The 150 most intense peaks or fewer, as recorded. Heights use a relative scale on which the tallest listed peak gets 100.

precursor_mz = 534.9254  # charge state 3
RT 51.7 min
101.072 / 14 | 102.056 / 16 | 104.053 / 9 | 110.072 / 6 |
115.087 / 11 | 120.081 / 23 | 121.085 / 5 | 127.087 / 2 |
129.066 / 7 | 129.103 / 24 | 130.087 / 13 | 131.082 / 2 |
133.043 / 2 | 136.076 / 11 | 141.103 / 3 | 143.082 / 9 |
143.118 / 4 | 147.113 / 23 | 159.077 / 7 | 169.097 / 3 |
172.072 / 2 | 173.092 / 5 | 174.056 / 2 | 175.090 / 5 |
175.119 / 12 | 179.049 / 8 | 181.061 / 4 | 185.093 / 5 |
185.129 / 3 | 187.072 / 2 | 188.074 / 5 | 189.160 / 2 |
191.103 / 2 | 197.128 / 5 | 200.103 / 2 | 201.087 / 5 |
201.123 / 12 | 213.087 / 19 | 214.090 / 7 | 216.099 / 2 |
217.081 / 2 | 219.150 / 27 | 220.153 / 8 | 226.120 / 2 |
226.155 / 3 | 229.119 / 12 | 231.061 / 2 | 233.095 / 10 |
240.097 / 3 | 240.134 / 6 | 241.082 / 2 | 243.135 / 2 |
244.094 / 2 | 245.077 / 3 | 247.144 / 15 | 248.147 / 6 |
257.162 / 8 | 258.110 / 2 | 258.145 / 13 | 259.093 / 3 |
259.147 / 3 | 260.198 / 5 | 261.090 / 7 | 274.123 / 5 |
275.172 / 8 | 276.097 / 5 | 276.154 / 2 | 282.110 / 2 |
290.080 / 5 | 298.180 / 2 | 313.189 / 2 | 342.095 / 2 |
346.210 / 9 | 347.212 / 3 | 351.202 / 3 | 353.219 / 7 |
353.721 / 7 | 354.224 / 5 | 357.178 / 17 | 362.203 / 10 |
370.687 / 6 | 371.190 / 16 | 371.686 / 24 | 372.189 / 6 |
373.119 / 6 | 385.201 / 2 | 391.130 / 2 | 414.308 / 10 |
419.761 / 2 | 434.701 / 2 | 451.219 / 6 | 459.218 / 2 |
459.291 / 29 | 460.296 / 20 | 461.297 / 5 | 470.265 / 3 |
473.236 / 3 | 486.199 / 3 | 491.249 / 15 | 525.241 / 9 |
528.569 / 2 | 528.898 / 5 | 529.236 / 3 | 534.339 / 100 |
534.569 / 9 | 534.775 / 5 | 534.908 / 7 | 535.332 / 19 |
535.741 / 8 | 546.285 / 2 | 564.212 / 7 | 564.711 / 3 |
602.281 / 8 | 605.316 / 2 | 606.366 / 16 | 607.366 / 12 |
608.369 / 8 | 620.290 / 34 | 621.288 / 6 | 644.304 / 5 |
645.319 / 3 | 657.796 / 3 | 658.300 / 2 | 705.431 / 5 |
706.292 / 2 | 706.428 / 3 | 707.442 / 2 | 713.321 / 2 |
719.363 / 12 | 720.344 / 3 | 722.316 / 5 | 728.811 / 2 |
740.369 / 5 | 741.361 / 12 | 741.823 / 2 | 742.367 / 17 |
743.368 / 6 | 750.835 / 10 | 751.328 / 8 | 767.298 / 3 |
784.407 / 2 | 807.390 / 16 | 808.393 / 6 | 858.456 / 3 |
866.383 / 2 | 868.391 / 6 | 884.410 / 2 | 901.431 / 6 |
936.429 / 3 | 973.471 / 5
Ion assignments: y1 (147.113), y2 (275.172), y3 (362.203), y4 (491.249), y5 (620.290), y6 (719.363), b2 (229.119), b3 (357.178), b4 (470.265), b9 (884.410), y1-18 (129.103), y1-17 (130.087), y2-18 (257.162), y2-17 (258.145), y3-17^2 (173.092), y4-18 (473.236), y5-18 (602.281), a2 (201.123), int. GAD (244.094), Imm-Q (101.072), Imm-E (102.056), y2-17 13C (259.147), y5 13C (621.288)
Peptide: VEQLGADGNVEESQK
Assignment confidence: secure, 99%
Modified residues: none
Monoisotopic mass: 1601.7533 Da
Matched intensity: 23%
Backbone bonds with an ion: 9 of 14
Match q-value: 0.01
Source protein: LUC7 like 2, pre-mRNA splicing factor (LUC7L2, Q5ZLW7)
Taxon: Gallus gallus
Observed mass: 1601.754 Da
Residues whose order the peaks leave open: V1-E2, G5-N9

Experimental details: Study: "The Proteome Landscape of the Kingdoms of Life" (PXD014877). Recorded for this sample: organism: Gallus gallus; fraction: high-pH fraction 7. Digestion was done with trypsin. The peptide ions were fragmented by HCD; the mass spectrometer was Q Exactive.